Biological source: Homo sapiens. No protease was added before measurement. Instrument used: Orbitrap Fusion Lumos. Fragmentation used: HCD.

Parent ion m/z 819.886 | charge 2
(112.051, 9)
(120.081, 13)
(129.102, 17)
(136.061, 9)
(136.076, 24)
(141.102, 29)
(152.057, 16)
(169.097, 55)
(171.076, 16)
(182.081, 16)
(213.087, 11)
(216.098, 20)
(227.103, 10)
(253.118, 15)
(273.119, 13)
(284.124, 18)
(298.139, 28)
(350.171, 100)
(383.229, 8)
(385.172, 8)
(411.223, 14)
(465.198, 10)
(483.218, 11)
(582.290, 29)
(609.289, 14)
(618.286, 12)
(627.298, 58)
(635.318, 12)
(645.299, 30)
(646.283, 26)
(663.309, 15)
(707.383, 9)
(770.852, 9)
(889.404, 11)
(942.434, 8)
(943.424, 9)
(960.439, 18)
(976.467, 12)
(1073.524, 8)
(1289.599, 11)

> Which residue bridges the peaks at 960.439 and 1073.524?
The gap comes to 113.085. The residue that fits is leucine or isoleucine (L/I), residue mass 113.084.

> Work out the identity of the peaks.
imm Y at 136.076 | internal PA-CO at 141.102 | internal PA at 169.097 | y1 at 182.081 | internal DP at 213.087 | b2 at 216.098 | internal PE at 227.103 | y2 at 253.118 | b3 at 273.119 | internal DPA at 284.124 | internal PEA at 298.139 | y3 at 350.171 | internal TDPA at 385.172 | internal PEAI at 411.223 | y4 at 465.198 | b6-NH3 at 483.218 | internal PEAITD at 627.298 | a7 at 635.318 | b7-H2O at 645.299 | b7-NH3 at 646.283 | b7 at 663.309 | b9 at 889.404 | b10-H2O at 942.434 | b10-NH3 at 943.424 | b10 at 960.439 | y9 at 976.467 | b11 at 1073.524 | b13 at 1289.599

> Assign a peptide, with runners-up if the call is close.
NTGLGGYPEAITDPAY, confident, 99%